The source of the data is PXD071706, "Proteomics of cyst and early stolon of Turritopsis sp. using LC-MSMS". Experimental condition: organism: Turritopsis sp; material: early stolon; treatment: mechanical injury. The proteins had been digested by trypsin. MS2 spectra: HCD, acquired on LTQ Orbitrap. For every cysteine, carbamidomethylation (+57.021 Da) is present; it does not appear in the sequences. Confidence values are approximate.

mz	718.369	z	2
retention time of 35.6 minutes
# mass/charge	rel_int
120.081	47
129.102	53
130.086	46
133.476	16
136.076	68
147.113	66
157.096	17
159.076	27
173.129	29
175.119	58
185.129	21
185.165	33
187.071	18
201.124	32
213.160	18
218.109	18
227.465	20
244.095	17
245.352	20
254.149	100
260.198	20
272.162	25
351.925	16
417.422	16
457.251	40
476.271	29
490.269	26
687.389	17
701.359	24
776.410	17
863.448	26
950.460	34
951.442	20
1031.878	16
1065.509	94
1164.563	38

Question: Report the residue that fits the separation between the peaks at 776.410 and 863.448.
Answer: Here the gap is 87.038, a match for serine (S) with its residue mass of 87.032.

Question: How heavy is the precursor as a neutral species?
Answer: (m/z − 1.00728) × 2 = 1434.723 Da.

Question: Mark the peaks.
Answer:
- 147.113: y1 +K
- 260.198: y2 +I
- 476.271: y4 +TD
- 776.410: y7 +NSV
- 863.448: y8 +S
- 1065.509: y10 +DS
- 1164.563: y11 +V
- 159.076: b2 +AS
- 272.162: b3 +L
- 129.102: y1-H2O
- 130.086: y1-NH3
- 254.149: b3-H2O
- 173.129: internal-SL-CO
- 185.165: internal-LV-CO
- 201.124: internal-SL
- 213.160: internal-LV

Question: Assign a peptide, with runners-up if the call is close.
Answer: {"ASLVDSSNSVTDIK": "confident, 99%"}

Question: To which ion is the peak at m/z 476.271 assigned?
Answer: m/z 476.271 is labelled y4, which refers to the last 4 residues (TDIK), charge 1+.